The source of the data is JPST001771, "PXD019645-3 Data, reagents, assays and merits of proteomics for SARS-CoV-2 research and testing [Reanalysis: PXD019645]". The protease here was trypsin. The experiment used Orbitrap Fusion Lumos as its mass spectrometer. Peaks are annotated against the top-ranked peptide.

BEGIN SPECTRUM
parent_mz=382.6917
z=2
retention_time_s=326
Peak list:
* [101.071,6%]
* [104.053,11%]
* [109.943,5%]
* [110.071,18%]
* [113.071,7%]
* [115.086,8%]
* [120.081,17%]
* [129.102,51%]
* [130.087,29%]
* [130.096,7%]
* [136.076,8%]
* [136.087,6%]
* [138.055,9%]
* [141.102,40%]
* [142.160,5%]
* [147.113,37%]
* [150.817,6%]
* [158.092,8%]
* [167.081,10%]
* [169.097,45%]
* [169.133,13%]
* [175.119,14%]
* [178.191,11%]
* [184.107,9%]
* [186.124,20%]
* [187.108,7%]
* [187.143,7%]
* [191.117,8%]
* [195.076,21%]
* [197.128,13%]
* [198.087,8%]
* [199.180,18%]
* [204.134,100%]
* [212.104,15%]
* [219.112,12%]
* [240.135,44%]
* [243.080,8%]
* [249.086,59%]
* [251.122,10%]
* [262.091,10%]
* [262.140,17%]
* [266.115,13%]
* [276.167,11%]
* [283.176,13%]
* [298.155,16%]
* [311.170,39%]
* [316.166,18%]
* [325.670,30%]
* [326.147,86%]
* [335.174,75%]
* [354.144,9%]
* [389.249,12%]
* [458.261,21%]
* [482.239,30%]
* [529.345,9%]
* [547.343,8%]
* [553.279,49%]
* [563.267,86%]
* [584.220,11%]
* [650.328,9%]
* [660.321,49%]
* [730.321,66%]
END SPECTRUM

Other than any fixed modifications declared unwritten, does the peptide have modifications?
The answer is no.

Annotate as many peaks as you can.
y1 +K: 147.113
y2 +G: 204.134
y3 +M: 335.174
y4 +F: 482.239
y5 +A: 553.279
y6 +P: 650.328
y6^2: 325.670
b2 +NP: 212.104
y1-H2O: 129.102
y1-NH3: 130.087
y2-H2O: 186.124
y2-NH3: 187.108
b2-NH3: 195.076
b3-NH3: 266.115
a2: 184.107
internal PAF: 316.166
M immonium: 104.053
F immonium: 120.081

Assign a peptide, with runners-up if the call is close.
NPAFMGK
Confidence: near certain